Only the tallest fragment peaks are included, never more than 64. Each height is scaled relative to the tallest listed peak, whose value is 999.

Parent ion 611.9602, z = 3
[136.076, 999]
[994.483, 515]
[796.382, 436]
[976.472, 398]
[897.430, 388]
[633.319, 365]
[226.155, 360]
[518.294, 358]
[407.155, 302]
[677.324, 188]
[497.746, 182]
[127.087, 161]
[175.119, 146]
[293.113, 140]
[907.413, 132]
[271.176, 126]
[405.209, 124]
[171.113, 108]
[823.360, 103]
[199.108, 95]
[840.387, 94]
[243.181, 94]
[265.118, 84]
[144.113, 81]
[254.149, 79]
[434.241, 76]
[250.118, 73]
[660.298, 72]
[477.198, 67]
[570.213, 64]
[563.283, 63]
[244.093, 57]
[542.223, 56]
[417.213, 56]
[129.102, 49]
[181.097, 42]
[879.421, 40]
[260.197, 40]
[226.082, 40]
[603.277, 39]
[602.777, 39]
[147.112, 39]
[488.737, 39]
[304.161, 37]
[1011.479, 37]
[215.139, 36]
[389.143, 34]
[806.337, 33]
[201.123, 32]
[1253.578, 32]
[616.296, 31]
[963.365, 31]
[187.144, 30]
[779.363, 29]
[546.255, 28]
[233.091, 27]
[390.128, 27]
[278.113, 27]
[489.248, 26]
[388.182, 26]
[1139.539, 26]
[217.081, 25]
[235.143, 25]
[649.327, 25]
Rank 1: (carb)-KVYENYPTYDLTER (prob. 0.99)
Calculated mass: 1832.8581 Da
Backbone bonds with an ion: 12 of 13
Protein's organism: Homo sapiens
Observed mass: 1832.859 Da
Residues the ladder does not order: K1-V2
Assigned peaks: {"b2-H2O++": 127.087, "imm. Y": 136.076, "a1": 144.113, "int PT-CO": 171.113, "y1": 175.119, "int PT-H2O": 181.097, "int LT-CO": 187.144, "int PT": 199.108, "int LT": 215.139, "int EN-H2O": 226.082, "a2": 243.181, "int EN": 244.093, "int NY-CO": 250.118, "b2-NH3": 254.149, "int TY": 265.118, "b2": 271.176, "int NY": 278.113, "int YE": 293.113, "y2": 304.161, "y3-NH3": 388.182, "int YEN-H2O": 389.143, "y3": 405.209, "int YEN": 407.155, "b3-NH3": 417.213, "b3": 434.241, "int PTYD": 477.198, "y8-H2O++": 488.737, "y8++": 497.746, "y4": 518.294, "b4-NH3": 546.255, "b4": 563.283, "y5-NH3": 616.296, "y5": 633.319, "a5": 649.327, "b5-NH3": 660.298, "b5": 677.324, "y6-NH3": 779.363, "y6": 796.382, "b6-NH3": 823.360, "b6": 840.387, "y7-H2O": 879.421, "y7": 897.430, "y8-H2O": 976.472, "y8": 994.483, "y9-H2O": 1139.539, "y10-H2O": 1253.578}

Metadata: The sample derives from Homo sapiens. Sample details: strain: LoVo. The protein sample was treated with trypsin for digestion. Fragmentation used: HCD.